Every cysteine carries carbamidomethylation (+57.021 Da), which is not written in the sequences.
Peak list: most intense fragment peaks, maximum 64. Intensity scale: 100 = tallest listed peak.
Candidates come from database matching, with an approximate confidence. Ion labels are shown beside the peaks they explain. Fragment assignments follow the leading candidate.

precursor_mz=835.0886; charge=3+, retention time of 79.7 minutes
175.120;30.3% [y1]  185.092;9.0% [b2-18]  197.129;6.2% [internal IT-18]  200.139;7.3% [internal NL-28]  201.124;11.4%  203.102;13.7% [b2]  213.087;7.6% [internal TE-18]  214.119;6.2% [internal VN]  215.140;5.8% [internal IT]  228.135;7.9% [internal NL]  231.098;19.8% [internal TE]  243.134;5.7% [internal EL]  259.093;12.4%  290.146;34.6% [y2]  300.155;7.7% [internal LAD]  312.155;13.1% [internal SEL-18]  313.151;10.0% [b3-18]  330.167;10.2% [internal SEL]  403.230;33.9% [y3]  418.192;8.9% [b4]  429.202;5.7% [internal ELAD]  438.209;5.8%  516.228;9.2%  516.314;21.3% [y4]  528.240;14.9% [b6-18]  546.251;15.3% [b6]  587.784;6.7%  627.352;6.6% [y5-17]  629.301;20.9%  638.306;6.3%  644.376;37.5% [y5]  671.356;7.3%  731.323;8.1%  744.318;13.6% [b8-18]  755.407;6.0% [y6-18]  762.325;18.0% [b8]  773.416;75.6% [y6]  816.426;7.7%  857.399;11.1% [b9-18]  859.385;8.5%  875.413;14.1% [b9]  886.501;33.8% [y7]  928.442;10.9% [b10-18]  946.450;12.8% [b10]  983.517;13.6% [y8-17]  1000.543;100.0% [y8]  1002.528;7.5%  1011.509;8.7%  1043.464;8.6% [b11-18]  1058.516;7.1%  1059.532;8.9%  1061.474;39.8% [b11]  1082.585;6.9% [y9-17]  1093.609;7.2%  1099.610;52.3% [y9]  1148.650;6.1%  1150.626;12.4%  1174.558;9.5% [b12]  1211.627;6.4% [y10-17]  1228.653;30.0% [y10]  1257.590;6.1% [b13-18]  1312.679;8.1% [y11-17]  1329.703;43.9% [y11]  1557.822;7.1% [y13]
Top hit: TTQSGASELADITEVNLEQIIDR
ID confidence: 0.99
Modified residues: none; Monoisotopic mass: 2502.2449 Da; Mass error: -0.4 ppm; Cleavages seen: 18 of 22; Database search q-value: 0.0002; Organism: Psylliodes chrysocephalus; Measured neutral mass: 2502.244 Da

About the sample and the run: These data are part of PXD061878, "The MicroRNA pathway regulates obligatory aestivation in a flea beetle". organism=Psylliodes chrysocephalus. Conditions of this sample: material: whole body, adult females (pool of 4). Peptides were produced with trypsin as the protease. MS instrument: Q Exactive | fragmentation: HCD.